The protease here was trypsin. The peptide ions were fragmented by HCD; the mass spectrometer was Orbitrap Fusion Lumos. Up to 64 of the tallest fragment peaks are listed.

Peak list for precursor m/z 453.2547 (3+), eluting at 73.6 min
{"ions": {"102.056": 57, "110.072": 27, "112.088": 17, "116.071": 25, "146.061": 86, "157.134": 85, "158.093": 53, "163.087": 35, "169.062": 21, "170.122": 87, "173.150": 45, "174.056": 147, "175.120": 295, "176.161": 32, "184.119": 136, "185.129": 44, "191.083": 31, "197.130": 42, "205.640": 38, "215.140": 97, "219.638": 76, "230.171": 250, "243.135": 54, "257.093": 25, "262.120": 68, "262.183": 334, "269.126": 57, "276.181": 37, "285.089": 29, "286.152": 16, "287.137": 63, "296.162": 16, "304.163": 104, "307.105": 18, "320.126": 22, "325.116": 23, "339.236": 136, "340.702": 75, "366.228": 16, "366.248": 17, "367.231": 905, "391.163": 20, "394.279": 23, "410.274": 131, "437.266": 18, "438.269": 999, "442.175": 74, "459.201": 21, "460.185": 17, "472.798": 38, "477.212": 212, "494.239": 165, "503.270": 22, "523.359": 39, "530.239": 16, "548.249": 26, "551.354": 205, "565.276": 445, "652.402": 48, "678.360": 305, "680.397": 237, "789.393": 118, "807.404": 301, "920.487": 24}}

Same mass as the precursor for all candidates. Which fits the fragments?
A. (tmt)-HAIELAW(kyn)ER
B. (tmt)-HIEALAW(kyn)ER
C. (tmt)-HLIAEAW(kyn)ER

Pick A, (tmt)-HAIELAW(kyn)ER. The number of matched b and y ions is 15 for A, 9 for B and 6 for C.

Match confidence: 0.90
Ion assignments: 438.27 is b_2 | 367.23 is b_1 | 565.28 is y_4 | 678.36 is y_5 | 807.40 is y_6 | 175.12 is y_1 | 230.17 is whole tag | 680.40 is b_4 | 477.21 is y_3-NH3 | 551.35 is b_3 | 494.24 is y_3 | 339.24 is a_1 | 184.12 is b_1²⁺ | 410.27 is a_2 | 789.39 is y_6-H2O | 304.16 is y_2 | 215.14 is IE-CO internal | 157.13 is AI-CO internal | 219.64 is b_2²⁺ | 340.70 is b_4²⁺ | 262.12 is AW(kyn) internal | 287.14 is y_2-NH3 | 102.06 is imm E | 243.14 is IE internal | 158.09 is y_1-NH3 | 652.40 is a_4 | 185.13 is AI internal | 523.36 is a_3 | 276.18 is b_3²⁺ | 110.07 is imm H | 548.25 is y_4-NH3 | 920.49 is y_7 | 320.13 is W(kyn)E internal | 391.16 is AW(kyn)E internal | 112.09 is imm R-NH3 | 286.15 is y_2-H2O